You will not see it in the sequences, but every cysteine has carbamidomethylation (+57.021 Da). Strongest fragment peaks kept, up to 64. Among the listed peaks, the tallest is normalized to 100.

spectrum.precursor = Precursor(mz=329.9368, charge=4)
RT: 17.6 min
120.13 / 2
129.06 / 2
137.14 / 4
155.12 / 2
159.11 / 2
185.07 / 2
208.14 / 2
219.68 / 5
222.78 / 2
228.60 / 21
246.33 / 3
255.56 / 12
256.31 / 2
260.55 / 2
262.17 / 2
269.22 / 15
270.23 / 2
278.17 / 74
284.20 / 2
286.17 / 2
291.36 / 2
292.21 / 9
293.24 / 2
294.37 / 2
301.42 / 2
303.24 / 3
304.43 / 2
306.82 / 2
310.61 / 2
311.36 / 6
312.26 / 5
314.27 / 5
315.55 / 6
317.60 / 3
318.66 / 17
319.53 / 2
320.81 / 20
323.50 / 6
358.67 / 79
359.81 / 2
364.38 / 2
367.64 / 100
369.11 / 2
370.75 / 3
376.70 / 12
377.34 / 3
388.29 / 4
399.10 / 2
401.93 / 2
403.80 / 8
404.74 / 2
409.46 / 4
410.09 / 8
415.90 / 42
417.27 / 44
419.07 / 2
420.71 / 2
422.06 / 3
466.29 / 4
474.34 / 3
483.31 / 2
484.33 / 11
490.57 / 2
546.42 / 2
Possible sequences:
1. AK(+8)EFVENAK(+8)EK(+8) [very high]
Formula: C39[13C]18H93N9[15N]6O19
Theoretical neutral mass: 1315.7198 Da
Precursor error: -1.3 ppm
Bonds covered: 5 of 10
From protein: UPF0337 protein SAV0840 (SAV0840, Q99VG5)
Protein positions: 40-50
Order not shown by the fragments: K2-F4, N7-E10
Peak assignments: y1 155.12, b5^2 292.21, y5^2 303.24, y6^2 367.64, y10^3 415.90, y7^2 417.27, b4-H2O 466.29, b4 484.33

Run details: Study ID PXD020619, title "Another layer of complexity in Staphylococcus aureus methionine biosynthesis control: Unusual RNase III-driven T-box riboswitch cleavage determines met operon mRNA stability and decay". Sample source (organism): Staphylococcus aureus subsp. aureus str. Newman. Enzyme used for proteolysis: trypsin. Fragmentation by CID. MS2 resolution: low (0.5 m/z tolerance).